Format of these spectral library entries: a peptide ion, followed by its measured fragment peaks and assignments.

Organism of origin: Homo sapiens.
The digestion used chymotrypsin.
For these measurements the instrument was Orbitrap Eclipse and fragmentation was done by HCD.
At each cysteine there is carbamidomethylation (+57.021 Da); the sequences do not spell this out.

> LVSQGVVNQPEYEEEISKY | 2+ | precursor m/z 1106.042
129.10	179	?
175.12	219	?
185.16	179	a2
187.14	82	?
213.16	125	b2
215.14	84	?
216.10	230	?
216.13	125	?
227.10	83	?
273.12	176	SQG internal
310.18	95	y2
372.19	122	VSQG internal
397.21	114	y3
448.22	180	?
471.25	101	?
485.27	85	b5
504.28	95	?
519.21	147	PEYE internal
531.28	77	?
541.26	157	?
559.27	79	?
630.24	94	?
632.33	102	?
640.33	90	?
648.25	134	PEYEE internal
658.34	99	?
752.89	173	?
753.40	303	?
768.38	107	y6
777.29	310	PEYEEE internal
890.38	117	?
906.43	104	?
1060.50	96	y8
1088.02	166	?
1096.53	396	?
1097.03	999	p-H2O²⁺
1286.58	418	y10
1528.68	136	y12
1627.75	108	y13
1783.82	88	y15
Reliability: firm